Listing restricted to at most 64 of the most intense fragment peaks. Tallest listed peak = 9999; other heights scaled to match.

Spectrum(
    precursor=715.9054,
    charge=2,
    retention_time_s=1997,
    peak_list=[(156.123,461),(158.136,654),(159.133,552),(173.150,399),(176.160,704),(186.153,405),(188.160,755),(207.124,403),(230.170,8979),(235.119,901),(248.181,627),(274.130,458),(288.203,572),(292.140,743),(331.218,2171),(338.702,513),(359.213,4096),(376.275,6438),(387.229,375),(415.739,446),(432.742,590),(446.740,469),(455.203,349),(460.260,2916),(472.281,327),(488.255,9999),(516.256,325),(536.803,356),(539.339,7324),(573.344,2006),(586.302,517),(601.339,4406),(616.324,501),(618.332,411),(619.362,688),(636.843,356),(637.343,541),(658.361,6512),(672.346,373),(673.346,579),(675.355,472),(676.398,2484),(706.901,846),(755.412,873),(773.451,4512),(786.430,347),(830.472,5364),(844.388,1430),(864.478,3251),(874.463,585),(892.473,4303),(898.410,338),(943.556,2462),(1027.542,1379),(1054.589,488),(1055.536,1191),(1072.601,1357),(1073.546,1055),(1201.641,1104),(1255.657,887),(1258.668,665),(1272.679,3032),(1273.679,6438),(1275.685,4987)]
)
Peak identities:
- 207.12: int PH-CO
- 230.17: cleaved tag
- 235.12: int PH
- 292.14: int GPH
- 331.22: a1
- 359.21: b1
- 376.28: y1
- 387.23: y4 2+
- 415.74: y5 2+
- 446.74: b6 2+
- 455.20: int GPHY
- 460.26: a2
- 472.28: y6 2+
- 488.26: b2
- 536.80: y7 2+
- 539.34: y2
- 573.34: a3
- 601.34: b3
- 658.36: b4
- 676.40: y3
- 706.90: precursor-H2O 2+
- 755.41: b5
- 773.45: y4
- 830.47: y5
- 864.48: a6
- 874.46: b6-H2O
- 892.47: b6
- 943.56: y6
- 1027.54: a7
- 1054.59: y7-H2O
- 1055.54: b7
- 1072.60: y7
Best hit: [+229.1629]-EELGPHYK[+229.1629] (almost certain, 99%)
Modified residues: a TMT 6/10/11-plex tag on the N-terminus and a TMT 6/10/11-plex tag on K8 | Precursor error: -0.6 ppm | Bonds covered: 7 of 7 | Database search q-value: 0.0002 | Stretches of unproven order: none

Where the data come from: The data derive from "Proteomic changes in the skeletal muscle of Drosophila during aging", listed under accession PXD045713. Organism(s): Drosophila melanogaster. Proteins were proteolysed with trypsin. These are HCD spectra acquired on Orbitrap Fusion.